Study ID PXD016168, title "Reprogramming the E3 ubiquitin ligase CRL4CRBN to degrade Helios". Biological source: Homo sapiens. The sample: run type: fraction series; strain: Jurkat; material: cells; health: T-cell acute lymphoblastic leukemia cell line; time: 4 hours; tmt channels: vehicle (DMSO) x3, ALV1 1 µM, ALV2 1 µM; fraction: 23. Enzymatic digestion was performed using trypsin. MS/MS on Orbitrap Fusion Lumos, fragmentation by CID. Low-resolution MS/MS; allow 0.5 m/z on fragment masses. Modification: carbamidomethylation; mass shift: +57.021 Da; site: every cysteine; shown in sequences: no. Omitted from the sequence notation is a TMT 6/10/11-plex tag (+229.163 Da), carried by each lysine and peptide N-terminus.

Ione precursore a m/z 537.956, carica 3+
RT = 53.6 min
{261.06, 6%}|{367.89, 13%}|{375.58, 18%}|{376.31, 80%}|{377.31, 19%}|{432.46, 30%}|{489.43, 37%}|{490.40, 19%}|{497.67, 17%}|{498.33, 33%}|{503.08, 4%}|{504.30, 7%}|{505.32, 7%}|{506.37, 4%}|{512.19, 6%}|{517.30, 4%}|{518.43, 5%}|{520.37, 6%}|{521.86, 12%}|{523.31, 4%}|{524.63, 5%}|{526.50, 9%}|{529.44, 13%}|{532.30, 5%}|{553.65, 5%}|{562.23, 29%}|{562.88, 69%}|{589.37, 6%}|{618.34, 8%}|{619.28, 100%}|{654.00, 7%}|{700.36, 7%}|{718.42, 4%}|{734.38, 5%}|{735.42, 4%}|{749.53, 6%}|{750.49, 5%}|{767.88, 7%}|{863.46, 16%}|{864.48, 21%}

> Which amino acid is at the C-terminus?
K (lysine).

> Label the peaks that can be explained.
376.31 y1
489.43 y2
618.34 y3
749.53 y4
734.38 b5
367.89 b5(2+)
863.46 b6
432.46 b6(2+)
497.67 b7(2+)
562.23 b8(2+)
619.28 b9(2+)
517.30 b3-H2O
377.31 y1+i

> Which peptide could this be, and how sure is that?
ASM[Oxidation]QAEMELK [high, 99%]

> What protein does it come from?
Differentially expressed in FDCP 6 homolog (DEF6, Q9H4E7), residues 408 to 417.

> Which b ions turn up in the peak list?
b5, b6, b7, b8 and b9.

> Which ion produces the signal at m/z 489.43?
The signal at m/z 489.43 corresponds to y2, namely the last 2 residues (LK), charge 1+.

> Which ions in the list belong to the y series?
y1, y2, y3 and y4.